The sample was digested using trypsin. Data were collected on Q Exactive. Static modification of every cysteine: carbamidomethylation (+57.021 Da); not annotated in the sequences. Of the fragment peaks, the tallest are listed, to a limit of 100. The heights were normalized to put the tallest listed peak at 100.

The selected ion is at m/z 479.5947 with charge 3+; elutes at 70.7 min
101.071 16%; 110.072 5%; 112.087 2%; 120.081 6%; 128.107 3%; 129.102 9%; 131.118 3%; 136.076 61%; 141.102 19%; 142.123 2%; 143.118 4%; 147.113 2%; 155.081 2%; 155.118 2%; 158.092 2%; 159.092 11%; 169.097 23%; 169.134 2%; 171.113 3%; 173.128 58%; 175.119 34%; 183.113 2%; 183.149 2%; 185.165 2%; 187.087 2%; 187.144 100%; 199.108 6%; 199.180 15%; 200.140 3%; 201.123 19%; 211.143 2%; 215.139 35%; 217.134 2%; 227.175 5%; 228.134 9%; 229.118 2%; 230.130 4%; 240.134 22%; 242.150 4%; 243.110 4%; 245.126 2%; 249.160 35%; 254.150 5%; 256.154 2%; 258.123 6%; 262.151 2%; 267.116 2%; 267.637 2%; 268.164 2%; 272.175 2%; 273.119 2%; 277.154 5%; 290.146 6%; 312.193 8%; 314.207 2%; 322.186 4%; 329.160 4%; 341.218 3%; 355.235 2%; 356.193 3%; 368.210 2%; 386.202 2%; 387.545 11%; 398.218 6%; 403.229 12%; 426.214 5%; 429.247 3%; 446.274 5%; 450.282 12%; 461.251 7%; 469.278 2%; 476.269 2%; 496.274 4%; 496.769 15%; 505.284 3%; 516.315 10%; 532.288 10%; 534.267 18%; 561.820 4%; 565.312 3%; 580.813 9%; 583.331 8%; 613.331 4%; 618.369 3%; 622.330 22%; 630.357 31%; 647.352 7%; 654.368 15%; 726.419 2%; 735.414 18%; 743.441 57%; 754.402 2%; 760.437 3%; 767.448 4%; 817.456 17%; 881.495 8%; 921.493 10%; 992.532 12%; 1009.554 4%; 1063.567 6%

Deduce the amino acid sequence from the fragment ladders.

The precursor ion at m/z 479.5947 carries charge 3+, so its neutral mass is 1435.762 Da.

We read the y series from the C-terminus, starting from water plus a proton (19.018):
y1 175.119: +156.101 = R
y2 322.186: +147.067 = F
y3 450.282: +128.096 = K
y4 565.312: +115.030 = D
y5 622.330: +57.018 = G
y6 735.414: +113.084 = L/I
y7 921.493: +186.079 = W
y8 992.532: +71.039 = A
y9 1063.567: +71.035 = A
Step from the last y ion to MH+: 373.20 = a gap that this step does not resolve

Result: [373.20]AAWLGDKFR, incomplete where a mass is shown. Each L may be isoleucine.

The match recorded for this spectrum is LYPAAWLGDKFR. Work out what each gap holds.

- LYP: calculated 373.200, observed 373.20
The peptide's calculated mass is 1435.761 Da.

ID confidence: firm, 99%
Peak labels:
* 136.076 = imm. Y
* 249.160 = a2
* 175.119 = y1
* 622.330 = y5
* 240.134 = int PAA
* 735.414 = y6
* 496.769 = y8^2+
* 992.532 = y8
* 450.282 = y3
* 159.092 = imm. W
* 387.545 = y10^3+
* 921.493 = y7
* 532.288 = y9^2+
* 580.813 = y10^2+
* 461.251 = y7^2+
* 1063.567 = y9
* 120.081 = imm. F
* 426.214 = int PAAW
* 277.154 = b2
* 322.186 = y2
* 329.160 = int AAW
* 356.193 = b3-H2O
* 565.312 = y4
* 158.092 = y1-NH3
* 368.210 = y6^2+
* 217.134 = y3-NH3^2+
* 112.087 = imm. R-NH3
Probable second peptide in the scan: TVLLQNIAHAISR/3 at m/z 479.28, with b2 201.123, y2 262.151, b3 314.207, y4 446.274, y5 583.331, y6 654.368, y7 767.448, y8 881.495, y9 1009.554